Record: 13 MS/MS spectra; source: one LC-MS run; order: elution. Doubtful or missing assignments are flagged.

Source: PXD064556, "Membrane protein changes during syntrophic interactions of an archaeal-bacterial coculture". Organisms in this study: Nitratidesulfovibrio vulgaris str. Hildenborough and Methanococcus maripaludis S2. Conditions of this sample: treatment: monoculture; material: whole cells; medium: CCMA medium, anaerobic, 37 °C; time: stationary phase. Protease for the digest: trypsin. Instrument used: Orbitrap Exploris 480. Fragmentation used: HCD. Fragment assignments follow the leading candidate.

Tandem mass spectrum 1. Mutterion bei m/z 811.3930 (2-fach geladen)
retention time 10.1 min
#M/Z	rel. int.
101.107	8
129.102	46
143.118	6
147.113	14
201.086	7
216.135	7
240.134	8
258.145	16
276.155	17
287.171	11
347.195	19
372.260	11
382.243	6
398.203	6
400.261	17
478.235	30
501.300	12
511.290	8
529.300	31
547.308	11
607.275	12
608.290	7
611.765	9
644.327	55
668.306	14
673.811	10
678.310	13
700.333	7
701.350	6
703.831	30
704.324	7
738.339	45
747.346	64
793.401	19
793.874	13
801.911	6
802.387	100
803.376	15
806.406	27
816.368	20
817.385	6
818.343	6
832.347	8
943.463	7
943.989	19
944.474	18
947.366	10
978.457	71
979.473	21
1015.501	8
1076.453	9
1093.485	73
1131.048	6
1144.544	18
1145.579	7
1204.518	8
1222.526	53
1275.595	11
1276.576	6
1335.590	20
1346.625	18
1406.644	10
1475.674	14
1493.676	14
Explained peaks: 101.107: a1, 129.102: y1-H2O, 147.113: y1, 201.086: AE internal, 216.135: b2, 258.145: y2-H2O, 276.155: y2, 287.171: b3, 347.195: y3, 372.260: a4, 382.243: b4-H2O, 400.261: b4, 478.235: y4, 501.300: a5, 511.290: b5-H2O, 529.300: b5, 607.275: y5, 611.765: y11^2, 644.327: b6, 668.306: y12^2, 673.811: b13^2, 678.310: y6, 701.350: b7, 703.831: y13^2, 738.339: b14^2, 747.346: y14^2, 802.387: p-H2O^2, 806.406: y7, 816.368: b8, 944.474: b9, 978.457: y9, 1015.501: b10, 1076.453: y10-NH3, 1093.485: y10, 1144.544: b11, 1204.518: y11-H2O, 1222.526: y11, 1275.595: b12, 1335.590: y12, 1346.625: b13, 1406.644: y13, 1475.674: b14, 1493.676: y14
Candidate sequences: {"KSALEN(+0.98)GDKAEMAEK": "firm"}

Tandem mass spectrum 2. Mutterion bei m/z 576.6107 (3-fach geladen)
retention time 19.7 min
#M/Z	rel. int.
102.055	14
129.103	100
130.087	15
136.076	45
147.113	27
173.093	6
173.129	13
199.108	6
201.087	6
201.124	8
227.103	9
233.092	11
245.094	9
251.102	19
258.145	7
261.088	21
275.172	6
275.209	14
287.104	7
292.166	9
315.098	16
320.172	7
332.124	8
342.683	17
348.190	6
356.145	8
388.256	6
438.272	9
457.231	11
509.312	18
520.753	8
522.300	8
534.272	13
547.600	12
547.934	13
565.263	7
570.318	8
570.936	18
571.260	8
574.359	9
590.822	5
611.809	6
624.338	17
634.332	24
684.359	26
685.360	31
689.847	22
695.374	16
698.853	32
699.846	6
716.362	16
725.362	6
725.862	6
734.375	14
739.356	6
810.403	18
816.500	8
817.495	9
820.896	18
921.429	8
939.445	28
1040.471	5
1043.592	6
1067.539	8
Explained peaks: 102.055: imm. E, 129.103: y1-H2O, 130.087: y1-NH3, 136.076: imm. Y, 147.113: y1, 173.093: AE-CO internal, 173.129: SL-CO internal, 201.087: AE internal, 201.124: SL internal, 233.092: a2, 258.145: KE internal, 261.088: b2, 275.209: y2, 292.166: YK internal, 315.098: b3-NH3, 332.124: b3, 348.190: y6^2, 438.272: y3, 509.312: y4, 534.272: y9^2, 570.936: p-NH3^3, 624.338: y5, 634.332: y11^2, 689.847: y12-H2O^2, 695.374: y6, 698.853: y12^2, 725.362: y13-H2O^2, 725.862: y13-NH3^2, 734.375: y13^2, 810.403: y7, 921.429: y8-H2O, 939.445: y8, 1067.539: y9
Candidate sequences: {"N(-17.03)YAESLKEDADAYKK": "fair"}

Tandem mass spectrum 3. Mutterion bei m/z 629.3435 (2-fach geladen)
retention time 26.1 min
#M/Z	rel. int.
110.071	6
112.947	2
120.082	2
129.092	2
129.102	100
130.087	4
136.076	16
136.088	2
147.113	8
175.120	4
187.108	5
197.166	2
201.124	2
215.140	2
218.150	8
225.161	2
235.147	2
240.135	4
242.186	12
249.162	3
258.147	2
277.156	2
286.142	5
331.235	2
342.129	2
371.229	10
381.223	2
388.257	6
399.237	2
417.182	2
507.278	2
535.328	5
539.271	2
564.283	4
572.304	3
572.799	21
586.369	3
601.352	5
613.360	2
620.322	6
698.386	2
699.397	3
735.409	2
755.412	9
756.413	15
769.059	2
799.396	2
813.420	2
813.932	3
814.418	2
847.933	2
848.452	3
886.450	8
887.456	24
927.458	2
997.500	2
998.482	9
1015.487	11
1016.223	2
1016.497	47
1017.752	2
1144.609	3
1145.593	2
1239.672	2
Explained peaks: 120.082: imm. F, 129.102: y1-H2O, 130.087: y1-NH3, 136.076: imm. Y, 147.113: y1, 201.124: y2-NH3, 218.150: y2, 225.161: b2-NH3, 242.186: b2, 331.235: y3, 371.229: b3, 388.257: y4, 535.328: y5, 572.304: y10^2, 620.322: p-NH3^2, 698.386: y6, 755.412: y7, 756.413: y7 iso1, 886.450: y8, 887.456: y8 iso1, 998.482: y9-NH3, 1015.487: y9, 1016.497: y9 iso1
Candidate sequences: {"LKEMGYFGLAK selected as M+1": "firm"}

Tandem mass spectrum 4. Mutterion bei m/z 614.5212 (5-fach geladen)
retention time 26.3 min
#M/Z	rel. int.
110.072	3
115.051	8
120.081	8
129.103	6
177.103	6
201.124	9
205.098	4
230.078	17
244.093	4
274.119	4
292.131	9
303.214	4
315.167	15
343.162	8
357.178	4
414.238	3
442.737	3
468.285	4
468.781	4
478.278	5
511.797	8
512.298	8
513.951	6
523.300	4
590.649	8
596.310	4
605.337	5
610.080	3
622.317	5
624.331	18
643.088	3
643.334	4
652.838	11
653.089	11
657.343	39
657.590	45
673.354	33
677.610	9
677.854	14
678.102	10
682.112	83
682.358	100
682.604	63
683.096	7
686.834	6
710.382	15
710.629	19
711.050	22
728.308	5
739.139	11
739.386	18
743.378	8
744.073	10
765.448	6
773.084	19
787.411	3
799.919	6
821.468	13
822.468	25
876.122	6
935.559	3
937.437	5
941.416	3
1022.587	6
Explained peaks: 110.072: imm. H, 115.051: b2, 120.081: imm. F, 230.078: b3, 315.167: a4, 343.162: b4, 478.278: y8^2, 513.951: y13^3, 590.649: y15^3, 624.331: y16^3, 673.354: y17^3, 711.050: y18^3, 744.073: y19^3, 773.084: y20^3, 876.122: y23^3, 937.437: b10
Candidate sequences: {"GGDIVGDHSVIFTTEGERLELSHRVTSR selected as M+1": "good", "GGDIVGDHTVIFTTDGERLELSHRVTSR selected as M+1": "speculative"}
The fragments do not clearly separate these candidates.

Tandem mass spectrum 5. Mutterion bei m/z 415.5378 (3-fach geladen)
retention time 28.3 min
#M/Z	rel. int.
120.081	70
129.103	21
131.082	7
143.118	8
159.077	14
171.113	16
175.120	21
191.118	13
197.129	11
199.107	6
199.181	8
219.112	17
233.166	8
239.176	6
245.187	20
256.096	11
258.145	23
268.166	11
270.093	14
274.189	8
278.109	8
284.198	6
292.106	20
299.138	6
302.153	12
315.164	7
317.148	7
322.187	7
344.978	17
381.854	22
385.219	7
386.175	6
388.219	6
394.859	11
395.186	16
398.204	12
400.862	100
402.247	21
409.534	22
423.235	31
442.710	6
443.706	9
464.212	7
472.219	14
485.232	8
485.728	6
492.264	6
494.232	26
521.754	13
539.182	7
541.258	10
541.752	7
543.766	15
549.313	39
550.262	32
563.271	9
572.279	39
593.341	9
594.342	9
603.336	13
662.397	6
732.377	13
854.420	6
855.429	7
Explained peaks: 120.081: imm. F, 131.082: a2, 159.077: b2, 175.120: y1, 258.145: b3, 274.189: y2, 315.164: GVTG internal, 381.854: y10^3, 385.219: y3-NH3, 398.204: b5-H2O, 402.247: y3, 409.534: p-H2O^3, 443.706: y7^2, 485.232: y8-H2O^2, 494.232: y8^2, 543.766: y9^2, 549.313: y4, 563.271: y10-H2O^2, 572.279: y10^2, 662.397: y5
Candidate sequences: {"TGVTGEIFQVR + a calcium ion in place of two protons (+37.947 Da) (site open)": "good"}

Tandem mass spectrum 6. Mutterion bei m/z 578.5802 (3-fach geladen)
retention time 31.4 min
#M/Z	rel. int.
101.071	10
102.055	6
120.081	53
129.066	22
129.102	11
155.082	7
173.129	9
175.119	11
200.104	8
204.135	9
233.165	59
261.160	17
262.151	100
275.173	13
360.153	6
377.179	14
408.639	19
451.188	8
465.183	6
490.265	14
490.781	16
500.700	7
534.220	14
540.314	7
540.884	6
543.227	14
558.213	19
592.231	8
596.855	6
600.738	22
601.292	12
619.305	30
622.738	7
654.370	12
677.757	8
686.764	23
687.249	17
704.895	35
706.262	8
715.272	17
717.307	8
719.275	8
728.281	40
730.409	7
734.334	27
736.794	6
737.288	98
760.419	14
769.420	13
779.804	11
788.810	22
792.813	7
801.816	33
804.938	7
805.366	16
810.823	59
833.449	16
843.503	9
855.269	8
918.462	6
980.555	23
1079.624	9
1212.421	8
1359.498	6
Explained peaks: 102.055: imm. E, 120.081: imm. F, 175.119: y1, 233.165: a2, 261.160: b2, 262.151: y2, 360.153: y3-NH3, 377.179: y3, 490.265: y4, 534.220: y9-H2O^2, 540.884: y14^3, 543.227: y9^2, 592.231: y10-NH3^2, 600.738: y10^2, 601.292: y5-H2O, 619.305: y5, 677.757: y12-H2O^2, 686.764: y12^2, 717.307: y6-NH3, 728.281: y13-H2O^2, 734.334: y6, 737.288: y13^2, 801.816: y14-H2O^2, 805.366: y7, 810.823: y14^2, 918.462: y8
Candidate sequences: {"IFTGDDELADELDSR + a calcium ion in place of two protons (+37.947 Da) (site open)": "good"}

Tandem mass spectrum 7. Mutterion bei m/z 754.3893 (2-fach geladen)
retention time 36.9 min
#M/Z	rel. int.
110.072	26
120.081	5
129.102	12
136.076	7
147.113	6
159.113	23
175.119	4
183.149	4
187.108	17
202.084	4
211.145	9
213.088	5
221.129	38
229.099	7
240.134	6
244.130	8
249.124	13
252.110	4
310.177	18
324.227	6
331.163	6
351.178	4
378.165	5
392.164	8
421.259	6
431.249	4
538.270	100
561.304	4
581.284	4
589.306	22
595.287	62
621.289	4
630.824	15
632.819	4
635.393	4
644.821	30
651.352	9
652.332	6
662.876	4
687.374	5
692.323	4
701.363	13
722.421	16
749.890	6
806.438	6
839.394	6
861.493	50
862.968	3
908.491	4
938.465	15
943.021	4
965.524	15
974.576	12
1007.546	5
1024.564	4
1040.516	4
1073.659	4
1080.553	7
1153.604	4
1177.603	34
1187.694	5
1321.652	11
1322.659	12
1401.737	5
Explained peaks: 120.081: imm. F, 159.113: a2, 175.119: y1, 187.108: b2, 244.130: b3, 331.163: b4, 421.259: y3, 589.306: y10^2, 632.819: y11^2, 635.393: y5, 652.332: y12-H2O^2, 722.421: y6, 965.524: y8, 1080.553: y9, 1177.603: y10, 1321.652: y12, 1322.659: y12 iso1
Candidate sequences: {"SVGSPDGWSTIFVR": "good"}

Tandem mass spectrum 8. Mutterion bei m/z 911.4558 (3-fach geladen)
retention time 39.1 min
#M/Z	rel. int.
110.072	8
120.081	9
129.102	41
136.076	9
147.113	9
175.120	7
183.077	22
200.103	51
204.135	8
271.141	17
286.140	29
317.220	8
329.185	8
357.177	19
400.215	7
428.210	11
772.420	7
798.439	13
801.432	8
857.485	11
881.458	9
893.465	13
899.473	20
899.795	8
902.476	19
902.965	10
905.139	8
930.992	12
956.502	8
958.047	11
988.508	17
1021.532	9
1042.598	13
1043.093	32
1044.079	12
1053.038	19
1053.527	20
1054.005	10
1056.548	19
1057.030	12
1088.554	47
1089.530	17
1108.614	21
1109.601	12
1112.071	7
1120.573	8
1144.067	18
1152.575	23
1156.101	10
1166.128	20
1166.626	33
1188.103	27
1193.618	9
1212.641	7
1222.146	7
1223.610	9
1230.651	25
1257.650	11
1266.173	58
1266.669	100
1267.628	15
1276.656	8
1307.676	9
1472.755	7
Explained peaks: 129.102: y1-H2O, 147.113: y1, 204.135: y2, 271.141: AAQ internal, 286.140: b3, 317.220: y3, 329.185: a4, 357.177: b4, 400.215: y7-H2O^2, 428.210: b5, 772.420: y13^2, 857.485: y15^2, 930.992: y16^2, 988.508: y17^2, 1053.038: y18^2, 1056.548: y19-CH4SO^2, 1088.554: y19^2, 1120.573: y20-CH4SO^2, 1144.067: y20-NH3^2, 1152.575: y20^2, 1156.101: y21-CH4SO^2, 1188.103: y21^2, 1212.641: y10-H2O, 1223.610: y22^2, 1230.651: y10
Candidate sequences: {"GDLAAQAEDM(+15.99)GLTVIRQEELEELGK selected as M+1": "firm"}

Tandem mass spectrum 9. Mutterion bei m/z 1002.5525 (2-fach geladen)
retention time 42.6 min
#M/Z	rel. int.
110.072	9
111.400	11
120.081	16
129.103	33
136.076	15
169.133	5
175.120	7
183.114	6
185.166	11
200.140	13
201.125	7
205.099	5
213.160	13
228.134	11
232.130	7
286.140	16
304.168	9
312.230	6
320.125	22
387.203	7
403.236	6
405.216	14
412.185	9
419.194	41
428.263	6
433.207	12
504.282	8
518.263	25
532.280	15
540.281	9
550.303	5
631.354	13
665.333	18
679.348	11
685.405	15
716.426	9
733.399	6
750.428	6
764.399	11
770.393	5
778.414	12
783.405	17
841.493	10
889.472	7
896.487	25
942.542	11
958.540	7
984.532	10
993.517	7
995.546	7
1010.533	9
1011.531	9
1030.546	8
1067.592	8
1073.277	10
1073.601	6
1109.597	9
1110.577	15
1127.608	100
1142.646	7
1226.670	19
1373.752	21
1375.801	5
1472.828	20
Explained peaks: 120.081: imm. F, 201.125: a2, 232.130: y2, 286.140: b3, 304.168: GFV internal, 320.125: DGF internal, 403.236: GFVV internal, 405.216: a4, 412.185: PNAE internal, 419.194: DGFV internal, 433.207: b4, 504.282: a5, 532.280: b5, 540.281: PNAEK internal, 631.354: b6, 716.426: y7, 778.414: b7, 1030.546: y10, 1109.597: y11-H2O, 1110.577: y11-NH3, 1127.608: y11, 1226.670: y12, 1373.752: y13, 1472.828: y14
Candidate sequences: {"IDGFVVFVPNAEKGSVINV": "firm"}

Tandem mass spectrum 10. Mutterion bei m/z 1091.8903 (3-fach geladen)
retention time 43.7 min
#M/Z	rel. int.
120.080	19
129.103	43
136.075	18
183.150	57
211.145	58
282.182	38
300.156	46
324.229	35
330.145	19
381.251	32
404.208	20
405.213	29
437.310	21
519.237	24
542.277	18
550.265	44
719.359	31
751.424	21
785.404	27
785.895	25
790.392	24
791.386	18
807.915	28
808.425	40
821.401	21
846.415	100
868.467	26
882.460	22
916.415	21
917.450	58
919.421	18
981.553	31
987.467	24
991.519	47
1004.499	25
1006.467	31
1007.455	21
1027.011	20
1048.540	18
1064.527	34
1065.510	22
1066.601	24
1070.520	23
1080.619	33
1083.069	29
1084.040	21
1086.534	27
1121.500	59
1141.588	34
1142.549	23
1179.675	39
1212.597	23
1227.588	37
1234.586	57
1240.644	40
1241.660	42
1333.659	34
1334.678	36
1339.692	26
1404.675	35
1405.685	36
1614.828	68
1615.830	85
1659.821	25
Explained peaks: 129.103: y1-H2O, 282.182: API internal, 300.156: b3, 381.251: PIAV internal, 404.208: y4, 519.237: y5, 542.277: b5, 719.359: y7, 785.404: b15-H2O^2, 785.895: b15-NH3^2, 790.392: y8, 807.915: y16^2, 821.401: b16-NH3^2, 919.421: y9, 1006.467: y10, 1070.520: b10, 1121.500: y11, 1141.588: b11, 1234.586: y12, 1240.644: b12, 1333.659: y13, 1339.692: b13, 1404.675: y14, 1405.685: y14 iso1, 1614.828: y16, 1615.830: y16 iso1
Candidate sequences: {"LADIEAEAKEAVVM(+15.99)TAPIAVLDSEASLDAADK selected as M+1": "firm"}

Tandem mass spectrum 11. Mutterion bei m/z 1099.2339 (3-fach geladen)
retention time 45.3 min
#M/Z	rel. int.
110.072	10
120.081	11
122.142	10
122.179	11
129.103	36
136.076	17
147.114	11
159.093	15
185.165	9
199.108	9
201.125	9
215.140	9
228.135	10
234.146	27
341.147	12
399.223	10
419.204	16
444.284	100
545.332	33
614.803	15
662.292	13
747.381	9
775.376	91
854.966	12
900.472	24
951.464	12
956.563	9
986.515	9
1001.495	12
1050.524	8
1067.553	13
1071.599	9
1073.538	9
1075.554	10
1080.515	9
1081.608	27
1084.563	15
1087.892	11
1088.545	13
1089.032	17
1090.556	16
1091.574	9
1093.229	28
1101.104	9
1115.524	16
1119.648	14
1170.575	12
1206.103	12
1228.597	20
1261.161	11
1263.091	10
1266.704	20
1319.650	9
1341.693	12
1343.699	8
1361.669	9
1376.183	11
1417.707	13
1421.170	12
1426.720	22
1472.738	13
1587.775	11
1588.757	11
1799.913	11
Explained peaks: 120.081: imm. F, 129.103: y1-H2O, 136.076: imm. Y, 147.114: y1, 199.108: TP internal, 201.125: LS internal, 215.140: IT internal, 228.135: NI internal, 234.146: y2, 341.147: PEN internal, 399.223: TPLS internal, 419.204: b3, 444.284: y4, 545.332: y5, 614.803: b10^2, 662.292: b5, 747.381: a6, 775.376: b6, 854.966: y15^2, 956.563: y9, 1080.515: b18-NH3^2, 1089.032: b18^2, 1093.229: p-H2O^3, 1115.524: b9, 1119.648: y10, 1170.575: b19^2, 1228.597: b10, 1261.161: y22^2, 1263.091: b21^2, 1266.704: y11, 1319.650: b22^2, 1341.693: b11, 1376.183: b23^2, 1417.707: b24-H2O^2, 1426.720: b24^2, 1472.738: b12, 1587.775: b13
Candidate sequences: {"RFDNEIPENILMDAN(+0.98)QKFYANLITPLSK": "tentative", "RFDNEIPENILMDANQ(+0.98)KFYANLITPLSK": "speculative"}
Positional isomers that this scan does not fully resolve.

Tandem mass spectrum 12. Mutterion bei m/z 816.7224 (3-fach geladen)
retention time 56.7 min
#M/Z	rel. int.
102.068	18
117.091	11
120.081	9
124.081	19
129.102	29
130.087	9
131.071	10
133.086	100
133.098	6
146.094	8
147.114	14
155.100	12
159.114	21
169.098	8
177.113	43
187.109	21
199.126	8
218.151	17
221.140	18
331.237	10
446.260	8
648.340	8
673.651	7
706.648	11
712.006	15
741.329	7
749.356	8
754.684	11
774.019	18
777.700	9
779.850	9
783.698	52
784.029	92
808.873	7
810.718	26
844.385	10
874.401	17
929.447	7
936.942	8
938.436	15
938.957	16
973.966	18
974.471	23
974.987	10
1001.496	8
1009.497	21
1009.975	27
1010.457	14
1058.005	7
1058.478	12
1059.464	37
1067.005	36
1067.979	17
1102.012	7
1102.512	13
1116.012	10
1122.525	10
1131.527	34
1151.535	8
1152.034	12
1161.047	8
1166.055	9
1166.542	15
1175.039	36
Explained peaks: 120.081: imm. F, 129.102: y1-H2O, 130.087: y1-NH3, 147.114: y1, 159.114: a2, 169.098: b2-H2O, 187.109: b2, 218.151: y2, 331.237: y3, 446.260: y4, 648.340: y6, 754.684: y20^3, 779.850: b14^2, 783.698: y21^3, 784.029: y21^3 iso1, 808.873: y14^2, 810.718: p-H2O^3, 874.401: y15^2, 929.447: y16-H2O^2, 938.436: y16^2, 973.966: y17^2, 974.471: y17^2 iso1, 1001.496: y9-H2O, 1009.497: y18^2, 1058.005: y19-H2O^2, 1058.478: y19-NH3^2, 1059.464: b19^2, 1067.005: y19^2, 1116.012: b20^2, 1122.525: y20-H2O^2, 1131.527: y20^2, 1151.535: b21^2, 1152.034: b21^2 iso1, 1166.055: y21-H2O^2, 1166.542: y21-NH3^2, 1175.039: y21^2
Candidate sequences: {"VSEDAAKMFVEALEEIAMDIAK + a potassium ion in place of a proton (+37.956 Da) (site open)": "good"}

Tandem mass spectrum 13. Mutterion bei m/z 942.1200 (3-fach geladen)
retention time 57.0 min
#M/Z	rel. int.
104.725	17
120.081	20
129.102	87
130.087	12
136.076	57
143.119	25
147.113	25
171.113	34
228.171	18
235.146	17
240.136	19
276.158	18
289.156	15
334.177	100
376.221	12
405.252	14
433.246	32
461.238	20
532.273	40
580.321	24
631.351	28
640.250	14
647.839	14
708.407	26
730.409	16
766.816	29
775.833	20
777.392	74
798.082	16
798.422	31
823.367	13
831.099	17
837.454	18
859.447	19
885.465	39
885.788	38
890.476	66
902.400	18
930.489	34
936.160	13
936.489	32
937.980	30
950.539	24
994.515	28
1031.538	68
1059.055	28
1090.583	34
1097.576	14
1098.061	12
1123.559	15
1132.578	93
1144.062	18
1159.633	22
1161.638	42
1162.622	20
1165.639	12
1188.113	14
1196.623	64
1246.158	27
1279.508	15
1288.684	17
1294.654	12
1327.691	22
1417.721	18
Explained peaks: 120.081: imm. F, 129.102: y1-H2O, 130.087: y1-NH3, 136.076: imm. Y, 143.119: a2, 147.113: y1, 171.113: b2, 376.221: y4, 777.392: y8, 890.476: y9, 1090.583: y11, 1144.062: y22^2, 1161.638: y12, 1279.508: b11
Candidate sequences: {"IGGFYSQMEDEIASIASIIGASWAGTK and a sodium ion in place of a proton (+21.982 Da), position not fixed by the fragments": "tentative"}